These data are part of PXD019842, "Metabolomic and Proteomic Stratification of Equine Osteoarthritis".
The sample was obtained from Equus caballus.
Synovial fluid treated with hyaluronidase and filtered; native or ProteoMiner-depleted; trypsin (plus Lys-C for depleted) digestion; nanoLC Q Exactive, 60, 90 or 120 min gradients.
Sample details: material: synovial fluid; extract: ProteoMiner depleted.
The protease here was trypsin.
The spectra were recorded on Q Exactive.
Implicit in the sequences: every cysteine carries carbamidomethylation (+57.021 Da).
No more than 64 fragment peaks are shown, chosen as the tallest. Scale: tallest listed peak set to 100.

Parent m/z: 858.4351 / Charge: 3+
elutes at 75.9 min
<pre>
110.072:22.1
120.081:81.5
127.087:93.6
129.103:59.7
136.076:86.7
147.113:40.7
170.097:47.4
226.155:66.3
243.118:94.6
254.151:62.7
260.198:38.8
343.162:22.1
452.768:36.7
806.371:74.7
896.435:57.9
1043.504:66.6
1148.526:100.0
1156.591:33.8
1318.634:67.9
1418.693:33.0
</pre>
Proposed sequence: EREEYVLNDIGVIFYGDVSDIK (confidence 90%)
Modifications: none
Error: +5.3 ppm
Matched intensity: 62%
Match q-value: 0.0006
Protein match: Coagulation factor XIII A chain (F13A1, F6UZI2)
Residues: 201-222
Species: Equus caballus
Fragment assignments:
<pre>
110.072:22.1 (unknown)
120.081:81.5 (imm. F)
127.087:93.6 (unknown)
129.103:59.7 (y1-18)
136.076:86.7 (imm. Y)
147.113:40.7 (y1)
170.097:47.4 (unknown)
226.155:66.3 (unknown)
243.118:94.6 (unknown)
254.151:62.7 (unknown)
260.198:38.8 (y2)
343.162:22.1 (int LND)
452.768:36.7 (unknown)
806.371:74.7 (b6)
896.435:57.9 (y8)
1043.504:66.6 (y9)
1148.526:100.0 (b9)
1156.591:33.8 (y10)
1318.634:67.9 (b11)
1418.693:33.0 (unknown)
</pre>